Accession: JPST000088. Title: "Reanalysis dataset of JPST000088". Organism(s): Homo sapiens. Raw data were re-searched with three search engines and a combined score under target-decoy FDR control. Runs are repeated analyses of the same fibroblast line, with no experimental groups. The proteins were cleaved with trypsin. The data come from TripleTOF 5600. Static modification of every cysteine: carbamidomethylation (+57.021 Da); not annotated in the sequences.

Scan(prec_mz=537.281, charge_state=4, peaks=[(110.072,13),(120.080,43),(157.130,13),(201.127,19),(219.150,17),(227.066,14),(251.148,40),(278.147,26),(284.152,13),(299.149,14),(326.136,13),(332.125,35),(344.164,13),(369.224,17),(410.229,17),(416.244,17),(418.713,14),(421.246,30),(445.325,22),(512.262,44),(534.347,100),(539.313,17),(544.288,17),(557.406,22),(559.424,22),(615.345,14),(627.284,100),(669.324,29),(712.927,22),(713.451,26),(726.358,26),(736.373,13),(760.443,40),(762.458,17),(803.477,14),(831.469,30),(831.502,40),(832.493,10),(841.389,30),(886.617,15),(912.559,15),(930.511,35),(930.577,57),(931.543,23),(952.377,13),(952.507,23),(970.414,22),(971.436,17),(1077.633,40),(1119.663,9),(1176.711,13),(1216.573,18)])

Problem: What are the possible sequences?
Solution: LHLGIPEAVFVEDVDSFMK
Est. probability: 99%

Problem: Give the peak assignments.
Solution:
512.262: y4
627.284: y5
726.358: y6
841.389: y7
970.414: y8
1216.573: y10
251.148: b2
534.347: b5
760.443: b7
831.469: b8
416.244: b8²⁺
1077.633: b10
539.313: b10²⁺
1176.711: b11
110.072: imm H
120.080: imm F

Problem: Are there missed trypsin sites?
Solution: No missed cleavages.

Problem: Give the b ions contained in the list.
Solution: b2, b5, b7, b8, b10 and b11.

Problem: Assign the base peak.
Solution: Peak at m/z 627.284, assigned y5: the last 5 residues (DSFMK), charge 1+.

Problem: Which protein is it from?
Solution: Prefoldin subunit 3 (VBP1, P61758), residues 21 to 39.